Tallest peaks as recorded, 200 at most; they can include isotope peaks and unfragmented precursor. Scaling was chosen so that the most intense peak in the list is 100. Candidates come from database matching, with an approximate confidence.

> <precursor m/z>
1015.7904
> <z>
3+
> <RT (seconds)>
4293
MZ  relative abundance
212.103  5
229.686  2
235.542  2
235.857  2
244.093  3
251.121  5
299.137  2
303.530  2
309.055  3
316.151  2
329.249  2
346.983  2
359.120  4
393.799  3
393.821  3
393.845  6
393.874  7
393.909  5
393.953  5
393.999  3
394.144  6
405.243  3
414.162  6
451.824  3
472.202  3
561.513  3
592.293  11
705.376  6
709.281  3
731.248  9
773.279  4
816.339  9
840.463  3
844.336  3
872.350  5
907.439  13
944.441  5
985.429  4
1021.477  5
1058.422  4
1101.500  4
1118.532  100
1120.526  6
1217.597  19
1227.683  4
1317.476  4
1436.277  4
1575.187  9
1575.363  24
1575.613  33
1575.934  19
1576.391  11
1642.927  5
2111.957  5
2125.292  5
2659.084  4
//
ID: MFDYTDVIDQDENEIVPNSDLSSDGVK
Assignment confidence: 90%
Other candidates: none
Elemental formula: C129H197N31O52S
Calculated monoisotopic mass: 3044.3445 Da
Precursor error: +1.6 ppm
Cleavages seen: 10 of 26
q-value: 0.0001
From protein: Putative cap binding protein (A0A3Q0KDZ2)
Protein's organism: Schistosoma mansoni
Precursor neutral mass: 3044.349 Da
Residues the ladder does not order: M1-D3, Y4-D6, D9-I15, S19-D20, S22-K27
Peak annotations:
m/z 212.103: int(PN)
m/z 244.093: int(DQ)
m/z 251.121: a2
m/z 299.137: int(PNS)
m/z 316.151: int(TDV)
m/z 359.120: int(DQD)
m/z 394.144: b3
m/z 414.162: int(PNSD)
m/z 472.202: int(IDQD)
m/z 592.293: y6
m/z 705.376: y7
m/z 773.279: b6
m/z 872.350: b7
m/z 907.439: y9
m/z 985.429: b8
m/z 1021.477: y10
m/z 1101.500: y11-NH3
m/z 1118.532: y11
m/z 1217.597: y12

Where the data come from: The sample originates from Schistosoma mansoni. Sample details: material: esophageal fragment; time: adult, 45 days after mouse infection. enzyme=trypsin.